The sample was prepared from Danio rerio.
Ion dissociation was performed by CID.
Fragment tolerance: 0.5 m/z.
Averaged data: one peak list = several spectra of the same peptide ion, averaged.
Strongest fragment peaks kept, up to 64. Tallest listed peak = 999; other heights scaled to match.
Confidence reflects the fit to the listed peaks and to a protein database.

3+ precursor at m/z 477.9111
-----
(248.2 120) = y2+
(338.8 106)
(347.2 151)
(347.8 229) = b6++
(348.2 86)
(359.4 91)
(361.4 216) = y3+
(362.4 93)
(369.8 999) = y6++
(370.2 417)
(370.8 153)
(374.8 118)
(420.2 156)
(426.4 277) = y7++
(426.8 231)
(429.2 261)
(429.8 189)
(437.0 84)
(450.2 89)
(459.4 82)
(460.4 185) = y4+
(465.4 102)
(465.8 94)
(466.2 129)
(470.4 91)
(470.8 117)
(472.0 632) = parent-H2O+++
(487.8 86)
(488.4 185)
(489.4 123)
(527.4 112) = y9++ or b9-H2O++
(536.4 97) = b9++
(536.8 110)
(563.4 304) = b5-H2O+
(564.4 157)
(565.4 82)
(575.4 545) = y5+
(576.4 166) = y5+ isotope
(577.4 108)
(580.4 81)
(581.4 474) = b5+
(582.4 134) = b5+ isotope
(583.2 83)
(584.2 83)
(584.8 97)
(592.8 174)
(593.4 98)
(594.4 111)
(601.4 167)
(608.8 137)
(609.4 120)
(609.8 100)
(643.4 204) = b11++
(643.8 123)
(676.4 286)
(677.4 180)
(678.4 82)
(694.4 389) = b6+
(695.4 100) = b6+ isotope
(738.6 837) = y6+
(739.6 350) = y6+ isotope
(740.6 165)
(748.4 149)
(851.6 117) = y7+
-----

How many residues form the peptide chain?
Peptide length = 12 residues.

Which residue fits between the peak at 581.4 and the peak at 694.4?
Observed difference: 113.0. Matching residue: leucine or isoleucine (L/I). Residue mass: 113.1.

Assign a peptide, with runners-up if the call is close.
NTYAMLYDVITK
Certainty: 0.99

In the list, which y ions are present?
y2, y3, y4, y5, y6 and y7.

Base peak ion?
m/z 369.8 is due to y6++, that is, the last 6 residues (YDVITK), charge 2+.

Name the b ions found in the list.
b5, b6, b9 and b11.

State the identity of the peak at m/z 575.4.
m/z 575.4: y5+, the last 5 residues (DVITK), charge 1+.